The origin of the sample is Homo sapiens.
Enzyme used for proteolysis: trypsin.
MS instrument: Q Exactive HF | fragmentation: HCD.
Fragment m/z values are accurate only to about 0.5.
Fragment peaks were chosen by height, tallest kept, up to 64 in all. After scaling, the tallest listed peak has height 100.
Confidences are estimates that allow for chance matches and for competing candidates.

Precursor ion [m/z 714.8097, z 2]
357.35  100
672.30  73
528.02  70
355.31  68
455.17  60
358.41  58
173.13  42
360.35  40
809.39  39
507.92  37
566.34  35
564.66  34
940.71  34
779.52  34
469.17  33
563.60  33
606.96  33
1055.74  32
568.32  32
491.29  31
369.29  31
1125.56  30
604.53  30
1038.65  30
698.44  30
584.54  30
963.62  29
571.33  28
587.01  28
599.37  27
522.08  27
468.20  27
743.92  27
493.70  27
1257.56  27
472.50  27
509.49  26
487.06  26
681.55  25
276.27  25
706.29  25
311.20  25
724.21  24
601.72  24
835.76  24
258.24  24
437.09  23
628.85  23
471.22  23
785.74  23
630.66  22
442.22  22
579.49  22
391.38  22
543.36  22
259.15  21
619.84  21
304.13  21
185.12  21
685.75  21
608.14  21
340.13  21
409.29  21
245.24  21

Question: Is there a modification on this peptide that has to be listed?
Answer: Yes. To be listed: carbamylation on the N-terminus.

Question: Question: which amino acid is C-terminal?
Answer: K (lysine).

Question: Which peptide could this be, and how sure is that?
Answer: [+43.0058]-EMANMKEEFEK (good)

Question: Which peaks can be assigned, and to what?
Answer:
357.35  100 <unassigned>
672.30  73 <unassigned>
528.02  70 <y8++>
355.31  68 <unassigned>
455.17  60 <unassigned>
358.41  58 <unassigned>
173.13  42 <b1>
360.35  40 <unassigned>
809.39  39 <y6>
507.92  37 <unassigned>
566.34  35 <unassigned>
564.66  34 <unassigned>
940.71  34 <y7>
779.52  34 <unassigned>
469.17  33 <unassigned>
563.60  33 <y9++>
606.96  33 <unassigned>
1055.74  32 <unassigned>
568.32  32 <unassigned>
491.29  31 <unassigned>
369.29  31 <unassigned>
1125.56  30 <y9>
604.53  30 <unassigned>
1038.65  30 <unassigned>
698.44  30 <unassigned>
584.54  30 <unassigned>
963.62  29 <unassigned>
571.33  28 <unassigned>
587.01  28 <unassigned>
599.37  27 <unassigned>
522.08  27 <unassigned>
468.20  27 <unassigned>
743.92  27 <unassigned>
493.70  27 <unassigned>
1257.56  27 <unassigned>
472.50  27 <unassigned>
509.49  26 <unassigned>
487.06  26 <unassigned>
681.55  25 <y5>
276.27  25 <y2>
706.29  25 <unassigned>
311.20  25 <unassigned>
724.21  24 <unassigned>
601.72  24 <unassigned>
835.76  24 <unassigned>
258.24  24 <y2-H2O>
437.09  23 <unassigned>
628.85  23 <y10++>
471.22  23 <b4-H2O>
785.74  23 <unassigned>
630.66  22 <unassigned>
442.22  22 <unassigned>
579.49  22 <unassigned>
391.38  22 <unassigned>
543.36  22 <unassigned>
259.15  21 <unassigned>
619.84  21 <unassigned>
304.13  21 <b2>
185.12  21 <unassigned>
685.75  21 <unassigned>
608.14  21 <unassigned>
340.13  21 <unassigned>
409.29  21 <unassigned>
245.24  21 <unassigned>

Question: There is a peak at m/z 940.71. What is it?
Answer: The peak at m/z 940.71 belongs to y7, i.e. the last 7 residues (MKEEFEK), charge 1+.

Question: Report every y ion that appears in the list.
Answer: y2, y5, y6, y7, y8, y9 and y10.